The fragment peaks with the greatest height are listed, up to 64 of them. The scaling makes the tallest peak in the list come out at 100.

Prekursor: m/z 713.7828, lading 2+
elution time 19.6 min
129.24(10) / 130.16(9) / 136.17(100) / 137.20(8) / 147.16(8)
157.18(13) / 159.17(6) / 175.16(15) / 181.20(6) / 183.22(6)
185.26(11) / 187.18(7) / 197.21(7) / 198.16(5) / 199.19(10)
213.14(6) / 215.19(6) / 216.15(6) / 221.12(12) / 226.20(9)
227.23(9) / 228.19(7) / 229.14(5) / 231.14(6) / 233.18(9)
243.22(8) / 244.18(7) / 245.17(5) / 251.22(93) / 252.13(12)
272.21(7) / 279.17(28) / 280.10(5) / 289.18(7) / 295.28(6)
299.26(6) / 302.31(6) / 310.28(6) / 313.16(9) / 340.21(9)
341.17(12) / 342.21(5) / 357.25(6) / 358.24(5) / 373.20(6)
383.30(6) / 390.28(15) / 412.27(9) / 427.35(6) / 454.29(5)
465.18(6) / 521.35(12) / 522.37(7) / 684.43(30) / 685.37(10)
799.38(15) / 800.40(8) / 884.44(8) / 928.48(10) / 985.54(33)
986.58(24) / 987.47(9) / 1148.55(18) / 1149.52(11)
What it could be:
1. DYYGEDYMTNR 0.99
Modified residues: none
Molecular formula: C61H83N15O23S
Monoisotopic mass: 1425.5507 Da
Precursor mass error: +0.2 ppm
Protein's organism: Apis mellifera
Observed mass: 1425.551 Da
Order taken from the database: D1-Y2
Assigned peaks: 136.17: imm Y | 157.18: y1-H2O | 175.16: y1 | 251.22: a2 | 272.21: y2-NH3 | 279.17: b2 | 289.18: y2 | 373.20: y3-NH3 | 390.28: y3 | 521.35: y4 | 684.43: y5 | 685.37: y5 13C | 799.38: y6 | 800.40: y6 13C | 928.48: y7 | 985.54: y8 | 986.58: y8 13C | 1148.55: y9 | 1149.52: y9 13C

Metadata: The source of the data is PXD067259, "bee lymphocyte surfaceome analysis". The sample was prepared from Apis mellifera. Conditions of this sample: material: hemocytes; extract: cell-surface tryptic shaving peptides. Cleavage enzyme: trypsin. Instrument = Orbitrap Exploris 240; fragmentation = HCD. Low-resolution MS/MS; allow 0.5 m/z on fragment masses.